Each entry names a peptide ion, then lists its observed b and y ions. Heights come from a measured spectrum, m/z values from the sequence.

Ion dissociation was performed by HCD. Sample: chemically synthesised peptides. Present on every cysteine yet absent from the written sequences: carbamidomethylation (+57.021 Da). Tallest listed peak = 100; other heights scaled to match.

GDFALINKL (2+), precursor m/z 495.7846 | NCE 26
Peak: 132.102, Intensity: 13 [y1]
Peak: 173.056, Intensity: 11 [b2]
Peak: 260.197, Intensity: 20 [y2]
Peak: 300.708, Intensity: 2 [y5²⁺]
Peak: 320.124, Intensity: 54 [b3]
Peak: 374.240, Intensity: 40 [y3]
Peak: 391.161, Intensity: 39 [b4]
Peak: 409.760, Intensity: 20 [y7²⁺]
Peak: 430.237, Intensity: 2 [b8²⁺]
Peak: 487.324, Intensity: 71 [y4]
Peak: 504.245, Intensity: 30 [b5]
Peak: 600.408, Intensity: 100 [y5]
Peak: 617.329, Intensity: 10 [b6]
Peak: 671.445, Intensity: 65 [y6]
Peak: 818.513, Intensity: 22 [y7]
Peak: 859.467, Intensity: 2 [b8]

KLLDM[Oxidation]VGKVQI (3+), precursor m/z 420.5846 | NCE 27
Peak: 132.102, Intensity: 37 [y1]
Peak: 242.186, Intensity: 7 [b2]
Peak: 260.160, Intensity: 10 [y2]
Peak: 309.170, Intensity: 32 [b5²⁺]
Peak: 355.270, Intensity: 13 [b3]
Peak: 359.229, Intensity: 9 [y3]
Peak: 451.262, Intensity: 3 [b8²⁺]
Peak: 470.297, Intensity: 97 [b4]
Peak: 487.324, Intensity: 8 [y4]
Peak: 500.797, Intensity: 13 [b9²⁺]
Peak: 544.345, Intensity: 100 [y5]
Peak: 564.826, Intensity: 11 [b10²⁺]
Peak: 617.333, Intensity: 75 [b5]
Peak: 643.414, Intensity: 26 [y6]
Peak: 716.401, Intensity: 9 [b6]
Peak: 773.423, Intensity: 17 [b7]
Peak: 790.449, Intensity: 12 [y7]
Peak: 901.518, Intensity: 4 [b8]

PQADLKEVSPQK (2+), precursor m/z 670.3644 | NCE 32
Peak: 147.113, Intensity: 13 [y1]
Peak: 226.119, Intensity: 100 [b2]
Peak: 275.171, Intensity: 9 [y2]
Peak: 297.156, Intensity: 22 [b3]
Peak: 372.224, Intensity: 66 [y3]
Peak: 408.235, Intensity: 1 [y7²⁺]
Peak: 412.183, Intensity: 32 [b4]
Peak: 441.240, Intensity: 5 [b8²⁺]
Peak: 459.256, Intensity: 37 [y4]
Peak: 464.777, Intensity: 3 [y8²⁺]
Peak: 484.756, Intensity: 2 [b9²⁺]
Peak: 522.290, Intensity: 2 [y9²⁺]
Peak: 525.267, Intensity: 15 [b5]
Peak: 533.282, Intensity: 5 [b10²⁺]
Peak: 557.809, Intensity: 8 [y10²⁺]
Peak: 558.325, Intensity: 20 [y5]
Peak: 597.312, Intensity: 8 [b11²⁺]
Peak: 621.838, Intensity: 23 [y11²⁺]
Peak: 653.362, Intensity: 30 [b6]
Peak: 687.367, Intensity: 24 [y6]
Peak: 782.404, Intensity: 11 [b7]
Peak: 815.462, Intensity: 23 [y7]
Peak: 881.473, Intensity: 14 [b8]
Peak: 928.546, Intensity: 20 [y8]
Peak: 968.505, Intensity: 27 [b9]
Peak: 1043.573, Intensity: 23 [y9]
Peak: 1065.557, Intensity: 2 [b10]
Peak: 1114.610, Intensity: 67 [y10]
Peak: 1193.616, Intensity: 5 [b11]
Peak: 1242.669, Intensity: 10 [y11]

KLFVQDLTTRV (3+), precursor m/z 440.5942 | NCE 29
Peak: 118.086, Intensity: 1 [y1]
Peak: 188.121, Intensity: 1 [y3²⁺]
Peak: 238.645, Intensity: 4 [y4²⁺]
Peak: 242.186, Intensity: 5 [b2]
Peak: 244.665, Intensity: 1 [b4²⁺]
Peak: 274.187, Intensity: 2 [y2]
Peak: 295.187, Intensity: 2 [y5²⁺]
Peak: 308.694, Intensity: 4 [b5²⁺]
Peak: 366.208, Intensity: 2 [b6²⁺]
Peak: 375.235, Intensity: 27 [y3]
Peak: 389.255, Intensity: 12 [b3]
Peak: 416.730, Intensity: 1 [y7²⁺]
Peak: 473.274, Intensity: 1 [b8²⁺]
Peak: 476.283, Intensity: 100 [y4]
Peak: 488.323, Intensity: 27 [b4]
Peak: 589.367, Intensity: 15 [y5]
Peak: 601.848, Intensity: 1 [b10²⁺]
Peak: 616.382, Intensity: 4 [b5]
Peak: 704.394, Intensity: 23 [y6]
Peak: 731.409, Intensity: 40 [b6]
Peak: 832.452, Intensity: 1 [y7]
Peak: 844.493, Intensity: 2 [b7]

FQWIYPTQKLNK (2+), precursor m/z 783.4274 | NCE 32
Peak: 147.113, Intensity: 7 [y1]
Peak: 261.156, Intensity: 8 [y2]
Peak: 276.134, Intensity: 100 [b2]
Peak: 374.240, Intensity: 4 [y3]
Peak: 414.751, Intensity: 3 [y7²⁺]
Peak: 462.214, Intensity: 47 [b3]
Peak: 496.282, Intensity: 7 [y8²⁺]
Peak: 502.335, Intensity: 10 [y4]
Peak: 575.298, Intensity: 9 [b4]
Peak: 630.393, Intensity: 4 [y5]
Peak: 645.864, Intensity: 6 [y10²⁺]
Peak: 710.375, Intensity: 2 [b11²⁺]
Peak: 738.361, Intensity: 2 [b5]
Peak: 828.494, Intensity: 72 [y7]
Peak: 991.557, Intensity: 63 [y8]
Peak: 1104.641, Intensity: 21 [y9]
Peak: 1290.720, Intensity: 25 [y10]
Peak: 1305.699, Intensity: 2 [b10]

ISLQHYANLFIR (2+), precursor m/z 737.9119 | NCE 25
Peak: 175.119, Intensity: 11 [y1]
Peak: 201.123, Intensity: 7 [b2]
Peak: 288.203, Intensity: 8 [y2]
Peak: 442.266, Intensity: 11 [b4]
Peak: 517.283, Intensity: 61 [y8²⁺]
Peak: 579.325, Intensity: 33 [b5]
Peak: 581.312, Intensity: 25 [y9²⁺]
Peak: 637.854, Intensity: 61 [y10²⁺]
Peak: 662.398, Intensity: 9 [y5]
Peak: 681.370, Intensity: 76 [y11²⁺]
Peak: 733.436, Intensity: 57 [y6]
Peak: 742.388, Intensity: 25 [b6]
Peak: 896.499, Intensity: 100 [y7]
Peak: 1033.558, Intensity: 92 [y8]
Peak: 1040.552, Intensity: 9 [b9]

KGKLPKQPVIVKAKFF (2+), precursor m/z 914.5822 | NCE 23
Peak: 314.219, Intensity: 11 [b3]
Peak: 427.303, Intensity: 13 [b4]
Peak: 441.250, Intensity: 13 [y3]
Peak: 512.287, Intensity: 9 [y4]
Peak: 658.942, Intensity: 8 [b12²⁺]
Peak: 694.461, Intensity: 24 [b13²⁺]
Peak: 739.450, Intensity: 7 [y6]
Peak: 758.508, Intensity: 100 [b14²⁺]
Peak: 780.509, Intensity: 7 [b7]
Peak: 832.043, Intensity: 72 [b15²⁺]
Peak: 850.535, Intensity: 20 [y15²⁺]
Peak: 1048.655, Intensity: 8 [y9]
Peak: 1089.714, Intensity: 10 [b10]
Peak: 1188.783, Intensity: 9 [b11]
Peak: 1401.862, Intensity: 12 [y12]

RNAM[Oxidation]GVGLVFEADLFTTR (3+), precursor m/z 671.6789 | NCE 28
Peak: 175.119, Intensity: 11 [y1]
Peak: 273.626, Intensity: 2 [b5²⁺]
Peak: 276.167, Intensity: 9 [y2]
Peak: 323.160, Intensity: 2 [b6²⁺]
Peak: 351.671, Intensity: 15 [b7²⁺]
Peak: 377.214, Intensity: 31 [y3]
Peak: 408.213, Intensity: 28 [b8²⁺]
Peak: 457.747, Intensity: 27 [b9²⁺]
Peak: 489.224, Intensity: 4 [b4]
Peak: 524.283, Intensity: 53 [y4]
Peak: 531.282, Intensity: 11 [b10²⁺]
Peak: 546.245, Intensity: 3 [b5]
Peak: 550.275, Intensity: 10 [y9²⁺]
Peak: 595.803, Intensity: 11 [b11²⁺]
Peak: 631.322, Intensity: 3 [b12²⁺]
Peak: 637.367, Intensity: 42 [y5]
Peak: 645.314, Intensity: 22 [b6]
Peak: 688.835, Intensity: 14 [b13²⁺]
Peak: 702.335, Intensity: 54 [b7]
Peak: 752.394, Intensity: 53 [y6]
Peak: 815.419, Intensity: 100 [b8]
Peak: 823.431, Intensity: 94 [y7]
Peak: 914.488, Intensity: 96 [b9]
Peak: 952.473, Intensity: 62 [y8]
Peak: 1061.556, Intensity: 13 [b10]
Peak: 1099.542, Intensity: 83 [y9]
Peak: 1198.610, Intensity: 13 [y10]